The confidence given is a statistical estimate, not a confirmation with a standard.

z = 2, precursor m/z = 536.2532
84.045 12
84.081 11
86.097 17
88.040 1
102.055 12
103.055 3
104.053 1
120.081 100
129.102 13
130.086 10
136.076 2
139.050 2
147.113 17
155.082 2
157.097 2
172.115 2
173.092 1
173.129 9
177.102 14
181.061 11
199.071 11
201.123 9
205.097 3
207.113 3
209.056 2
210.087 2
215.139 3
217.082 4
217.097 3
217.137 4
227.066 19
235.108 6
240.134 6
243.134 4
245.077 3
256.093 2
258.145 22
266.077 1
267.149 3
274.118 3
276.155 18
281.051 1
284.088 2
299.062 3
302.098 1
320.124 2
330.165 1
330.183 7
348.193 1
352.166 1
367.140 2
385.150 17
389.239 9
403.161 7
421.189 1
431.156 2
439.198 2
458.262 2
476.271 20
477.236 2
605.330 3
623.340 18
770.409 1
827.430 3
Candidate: EDGFFSLEK
Conf.: 0.99
Chemical formula: C49H70N10O17; Monoisotopic mass: 1070.4920 Da; Error: -0.2 ppm; Matched intensity: 81%; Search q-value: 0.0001; Observed mass: 1070.492 Da; Order not shown by the fragments: E1-D2
Annotated peaks:
84.045: Imm-E-H2O
84.081: Imm-K-NH3
86.097: Imm-L/I
88.040: Imm-D
102.055: a1
120.081: Imm-F
129.102: y1-H2O
130.086: y1-NH3
147.113: y1
173.129: int. SL-CO
177.102: int. GF-CO
201.123: int. SL
205.097: int. GF
207.113: int. FS-CO
215.139: int. LE-CO
217.082: a2
217.097: int. FS-H2O
227.066: b2-H2O
235.108: int. FS
243.134: int. LE
245.077: b2
258.145: y2-H2O
276.155: y2
284.088: b3-H2O
302.098: b3
320.124: int. DGF
330.165: int. SLE
330.183: int. FSL-H2O
348.193: int. FSL
352.166: int. GFF
389.239: y3
431.156: b4-H2O
439.198: int. GFFS
458.262: y4-H2O
476.271: y4
477.236: int. FSLE
605.330: y5-H2O
623.340: y5
770.409: y6
827.430: y7

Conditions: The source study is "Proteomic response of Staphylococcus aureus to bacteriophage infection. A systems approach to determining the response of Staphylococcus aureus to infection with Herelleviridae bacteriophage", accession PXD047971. Taxon: Staphylococcus aureus. Cells were lysed with lysostaphin and deoxycholate, reduced with TCEP, alkylated with chloroacetamide, precipitated with chloroform-methanol, digested with trypsin and desalted on C18. Analysis was by nanoLC reversed-phase C18 on a Q Exactive HF-X with nano-ESI. Sample details: strain: SA191REV (sequence type 239); material: cells; medium: LB. Proteins were cut into peptides with trypsin.